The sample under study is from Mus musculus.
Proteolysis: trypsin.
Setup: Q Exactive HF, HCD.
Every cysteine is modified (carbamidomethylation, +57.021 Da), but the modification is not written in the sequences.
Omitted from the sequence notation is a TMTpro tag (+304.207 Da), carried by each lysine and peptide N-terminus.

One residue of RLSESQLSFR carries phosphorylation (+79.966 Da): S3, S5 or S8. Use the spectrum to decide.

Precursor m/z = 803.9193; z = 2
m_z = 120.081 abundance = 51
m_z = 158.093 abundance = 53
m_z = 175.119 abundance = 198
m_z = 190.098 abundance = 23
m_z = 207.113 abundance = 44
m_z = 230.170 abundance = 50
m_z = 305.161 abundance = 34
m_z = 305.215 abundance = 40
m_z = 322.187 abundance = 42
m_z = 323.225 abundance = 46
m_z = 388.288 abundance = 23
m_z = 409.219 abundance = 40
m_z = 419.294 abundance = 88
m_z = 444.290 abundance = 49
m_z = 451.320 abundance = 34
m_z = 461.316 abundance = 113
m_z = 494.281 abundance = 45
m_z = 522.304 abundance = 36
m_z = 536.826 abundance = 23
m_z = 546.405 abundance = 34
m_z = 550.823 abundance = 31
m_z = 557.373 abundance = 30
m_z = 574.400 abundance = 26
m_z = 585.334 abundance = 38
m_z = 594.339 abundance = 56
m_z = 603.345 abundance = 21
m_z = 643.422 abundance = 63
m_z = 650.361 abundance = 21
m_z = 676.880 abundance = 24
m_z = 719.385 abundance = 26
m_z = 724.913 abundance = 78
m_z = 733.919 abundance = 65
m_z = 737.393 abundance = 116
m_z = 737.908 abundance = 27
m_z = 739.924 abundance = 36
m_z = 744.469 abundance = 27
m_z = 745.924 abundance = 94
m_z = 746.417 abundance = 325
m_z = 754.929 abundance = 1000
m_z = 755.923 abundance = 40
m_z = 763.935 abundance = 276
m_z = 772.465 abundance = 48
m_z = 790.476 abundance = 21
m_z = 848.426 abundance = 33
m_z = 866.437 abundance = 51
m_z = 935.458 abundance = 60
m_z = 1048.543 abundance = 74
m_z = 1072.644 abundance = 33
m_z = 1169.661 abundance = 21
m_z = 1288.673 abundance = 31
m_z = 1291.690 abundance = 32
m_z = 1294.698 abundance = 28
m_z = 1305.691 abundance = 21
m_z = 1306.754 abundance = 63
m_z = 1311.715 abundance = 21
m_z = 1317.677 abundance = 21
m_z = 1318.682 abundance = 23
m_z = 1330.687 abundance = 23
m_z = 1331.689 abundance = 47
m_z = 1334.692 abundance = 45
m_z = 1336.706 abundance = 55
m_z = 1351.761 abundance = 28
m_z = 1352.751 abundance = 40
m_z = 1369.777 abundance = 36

The modification is located at S3, i.e. RLS[+79.9663]ESQLSFR. A fit to y6 at 737.393 and y7 at 866.437 is obtained with S3 and not with S5. Fits S3, not S8: y3 at 409.219, y6 at 737.393 and y7 at 866.437.

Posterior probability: 0.95
Peak assignments: prec-H3PO4²⁺ (754.93) | y1 (175.12) | y6 (737.39) | b1 (461.32) | y9-H3PO4 (1048.54) | b3-H3PO4 (643.42) | y8-H3PO4 (935.46) | b8-H3PO4²⁺ (594.34) | y1-NH3 (158.09) | F immonium (120.08) | y7 (866.44) | b4-H3PO4 (772.47) | b6-H3PO4²⁺ (494.28) | y2 (322.19) | y3 (409.22) | intact tag (305.22) | y4 (522.30) | y2-NH3 (305.16) | a2 (546.41) | y7-H2O (848.43) | b7-H3PO4²⁺ (550.82) | b2-NH3 (557.37) | b2 (574.40) | y6-H2O (719.39) | y5 (650.36)